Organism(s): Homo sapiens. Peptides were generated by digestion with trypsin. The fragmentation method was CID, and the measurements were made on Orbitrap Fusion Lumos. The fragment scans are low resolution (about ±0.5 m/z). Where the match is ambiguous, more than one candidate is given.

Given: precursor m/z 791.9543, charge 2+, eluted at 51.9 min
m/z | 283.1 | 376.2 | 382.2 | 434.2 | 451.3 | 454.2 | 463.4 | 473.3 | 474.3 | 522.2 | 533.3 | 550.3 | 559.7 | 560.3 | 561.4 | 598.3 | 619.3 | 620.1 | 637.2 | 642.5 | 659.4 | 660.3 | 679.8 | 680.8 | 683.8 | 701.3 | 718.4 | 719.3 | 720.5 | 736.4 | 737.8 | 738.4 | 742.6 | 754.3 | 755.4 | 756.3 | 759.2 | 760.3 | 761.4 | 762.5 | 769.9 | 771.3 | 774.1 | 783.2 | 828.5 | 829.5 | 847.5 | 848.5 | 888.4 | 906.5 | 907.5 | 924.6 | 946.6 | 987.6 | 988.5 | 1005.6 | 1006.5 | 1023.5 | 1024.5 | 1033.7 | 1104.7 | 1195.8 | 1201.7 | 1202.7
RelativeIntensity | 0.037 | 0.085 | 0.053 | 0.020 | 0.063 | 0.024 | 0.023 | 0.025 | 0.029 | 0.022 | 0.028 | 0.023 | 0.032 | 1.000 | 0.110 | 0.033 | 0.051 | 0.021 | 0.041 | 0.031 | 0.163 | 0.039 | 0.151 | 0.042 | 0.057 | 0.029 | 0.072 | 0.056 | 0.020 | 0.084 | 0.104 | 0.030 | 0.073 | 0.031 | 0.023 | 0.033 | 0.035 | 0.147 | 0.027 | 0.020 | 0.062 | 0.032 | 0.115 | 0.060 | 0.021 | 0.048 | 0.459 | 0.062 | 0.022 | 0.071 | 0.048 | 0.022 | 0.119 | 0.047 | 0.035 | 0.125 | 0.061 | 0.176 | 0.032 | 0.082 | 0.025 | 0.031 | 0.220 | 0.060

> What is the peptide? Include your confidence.
VPANPASVSTVPSK[TMT6plex] - very strong

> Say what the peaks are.
ion	m/z
y1	376.2
b4	382.2
a5	451.3
y2	463.4
b6-NH3	533.3
b6	550.3
y3	560.3
y3 iso1	561.4
b7-H2O	619.3
y4-NH3	642.5
y4	659.4
y4 iso1	660.3
b8-H2O	718.4
b8	736.4
y5	760.3
y5 iso1	761.4
y6-H2O	829.5
y6	847.5
y6 iso1	848.5
b10-H2O	906.5
b10	924.6
y7	946.6
b11-H2O	1005.6
b11	1023.5
b11 iso1	1024.5
y8	1033.7
y9	1104.7
y10	1201.7
y10 iso1	1202.7

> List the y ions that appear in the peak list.
y1, y2, y3, y4, y5, y6, y7, y8, y9 and y10.